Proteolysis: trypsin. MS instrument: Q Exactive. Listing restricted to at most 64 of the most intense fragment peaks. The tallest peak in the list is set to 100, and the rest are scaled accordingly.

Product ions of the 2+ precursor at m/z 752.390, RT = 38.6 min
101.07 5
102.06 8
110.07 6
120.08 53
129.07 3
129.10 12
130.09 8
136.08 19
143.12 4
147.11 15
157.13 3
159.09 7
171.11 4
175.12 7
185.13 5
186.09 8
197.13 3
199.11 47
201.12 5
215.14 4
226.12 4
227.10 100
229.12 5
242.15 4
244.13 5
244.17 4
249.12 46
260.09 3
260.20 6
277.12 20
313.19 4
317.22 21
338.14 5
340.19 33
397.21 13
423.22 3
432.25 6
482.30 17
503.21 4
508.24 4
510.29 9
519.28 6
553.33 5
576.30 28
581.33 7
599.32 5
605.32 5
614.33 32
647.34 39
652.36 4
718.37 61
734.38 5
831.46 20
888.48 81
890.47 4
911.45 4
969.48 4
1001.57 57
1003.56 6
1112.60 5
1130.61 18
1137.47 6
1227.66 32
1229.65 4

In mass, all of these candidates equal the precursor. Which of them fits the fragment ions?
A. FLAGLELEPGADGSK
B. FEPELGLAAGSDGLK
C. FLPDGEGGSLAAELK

B, peptide FEPELGLAAGSDGLK. In terms of matched b and y ions, the counts are 1 for A, 16 for B and 2 for C.

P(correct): 0.99
Annotation: 227.10 EP internal; 888.48 y10; 718.37 y8; 1001.57 y11; 120.08 imm F; 199.11 EP-CO internal; 249.12 a2; 647.34 y7; 340.19 PEL internal; 1227.66 y13; 614.33 y13++; 576.30 y6; 317.22 y3; 831.46 y9; 277.12 b2; 1130.61 y12; 147.11 y1; 397.21 PELG internal; 129.10 y1-H2O; 510.29 PELGL internal; 130.09 y1-NH3; 102.06 imm E; 581.33 PELGLA internal; 519.28 y5; 432.25 y4; 260.20 y2; 1112.60 y12-H2O; 605.32 y13-H2O++; 185.13 LA internal; 101.07 AG-CO internal; 171.11 LG internal; 242.15 GLA internal; 503.21 b4; 313.19 GLAA internal; 143.12 LG-CO internal; 157.13 LA-CO internal; 129.07 AG internal; 260.09 GSD internal